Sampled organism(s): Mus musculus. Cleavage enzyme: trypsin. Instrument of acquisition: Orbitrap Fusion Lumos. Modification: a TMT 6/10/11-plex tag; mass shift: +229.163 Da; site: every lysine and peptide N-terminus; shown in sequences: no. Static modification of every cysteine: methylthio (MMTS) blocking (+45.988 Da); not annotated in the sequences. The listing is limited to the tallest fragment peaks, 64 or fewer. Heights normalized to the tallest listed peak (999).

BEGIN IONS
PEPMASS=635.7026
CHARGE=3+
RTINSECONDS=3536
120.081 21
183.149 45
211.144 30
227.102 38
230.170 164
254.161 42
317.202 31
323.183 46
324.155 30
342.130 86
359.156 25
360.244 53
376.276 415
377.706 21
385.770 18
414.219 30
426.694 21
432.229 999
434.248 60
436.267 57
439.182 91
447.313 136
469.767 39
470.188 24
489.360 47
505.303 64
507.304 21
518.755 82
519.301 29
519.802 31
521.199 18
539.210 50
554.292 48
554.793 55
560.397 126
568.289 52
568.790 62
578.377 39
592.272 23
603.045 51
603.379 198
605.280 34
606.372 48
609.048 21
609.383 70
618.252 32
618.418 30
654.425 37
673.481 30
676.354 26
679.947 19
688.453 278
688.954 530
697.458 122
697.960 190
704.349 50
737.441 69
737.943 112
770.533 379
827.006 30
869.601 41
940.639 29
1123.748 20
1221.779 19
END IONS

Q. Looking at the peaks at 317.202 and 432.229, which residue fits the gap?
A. Observed 115.027, residue mass 115.027, matched to aspartate (D).

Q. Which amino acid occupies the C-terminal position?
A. K, lysine.

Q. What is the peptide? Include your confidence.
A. {"SDPRS(ph)LAVPIIAK": "99%"}

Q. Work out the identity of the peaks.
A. int. PI-28 (183.149), int. PI (211.144), tag ion (230.170), int. PR (254.161), b1 (317.202), y1 (376.276), b5-98(2+) (377.706), y5(2+) (385.770), b2-18 (414.219), b5(2+) (426.694), b2 (432.229), b6-98(2+) (434.248), y2 (447.313), b7-98(2+) (469.767), b7(2+) (518.755), b8-98(2+) (519.301), b8-98(2+) M+1 (519.802), y3 (560.397), b8(2+) (568.289), b8(2+) M+1 (568.790), p-98(3+) (603.045), int. PRS(ph)LA (605.280), y4 (673.481), y11-98(2+) (688.453), int. PRS(ph)LAV (704.349), y11(2+) (737.441), y11(2+) M+1 (737.943), y5 (770.533), y6 (869.601), y7 (940.639)

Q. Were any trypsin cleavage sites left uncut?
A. The count is 1, after R4.

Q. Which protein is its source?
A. Titin (Ttn, A2ASS6), residues 25001 to 25013 (shared; other genes: 1).

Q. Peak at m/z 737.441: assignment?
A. You are looking at y11(2+) at m/z 737.441, which corresponds to the last 11 residues (PRSLAVPIIAK), charge 2+.

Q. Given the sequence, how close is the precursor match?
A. From the calculated m/z, 635.7040, an error of -2.2 ppm follows.